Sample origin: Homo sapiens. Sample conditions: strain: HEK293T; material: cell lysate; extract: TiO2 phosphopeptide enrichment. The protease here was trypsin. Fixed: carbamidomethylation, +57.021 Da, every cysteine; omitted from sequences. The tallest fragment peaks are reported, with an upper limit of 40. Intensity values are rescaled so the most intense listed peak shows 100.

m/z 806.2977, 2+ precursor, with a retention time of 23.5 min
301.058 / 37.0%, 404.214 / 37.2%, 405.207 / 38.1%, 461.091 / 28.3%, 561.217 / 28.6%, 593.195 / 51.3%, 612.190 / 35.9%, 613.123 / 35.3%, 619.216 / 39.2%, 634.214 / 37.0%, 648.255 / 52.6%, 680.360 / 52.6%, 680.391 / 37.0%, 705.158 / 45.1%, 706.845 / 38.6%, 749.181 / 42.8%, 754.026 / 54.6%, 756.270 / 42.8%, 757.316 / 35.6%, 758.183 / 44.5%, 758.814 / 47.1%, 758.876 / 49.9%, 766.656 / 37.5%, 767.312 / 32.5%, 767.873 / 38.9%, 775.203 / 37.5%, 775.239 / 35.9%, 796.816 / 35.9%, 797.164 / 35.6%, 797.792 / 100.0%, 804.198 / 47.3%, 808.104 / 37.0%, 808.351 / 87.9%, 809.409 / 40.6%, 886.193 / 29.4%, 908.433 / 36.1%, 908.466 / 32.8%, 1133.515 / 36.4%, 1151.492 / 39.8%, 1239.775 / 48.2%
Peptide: GY(ph)CY(ph)VEFKEEK
Confidence in the match: 99%
Share of listed intensity explained: 26%
Bonds covered: 5 of 10
Source protein: Spliceosome associated factor 3, U4/U6 recycling protein (SART3, Q15020)
Position in protein: 747-757
Order not fixed by the main ion series: G1-Y2, F7-K11
Fragment assignments: 797.79 (parent-NH3^2); 680.36 (y5); 809.41 (y6); 1151.49 (y8); 619.22 (Y(ph)VEF internal); 405.21 (y6^2); 301.06 (b2); 757.32 (parent-H3PO4^2); 908.47 (y7); 461.09 (b3)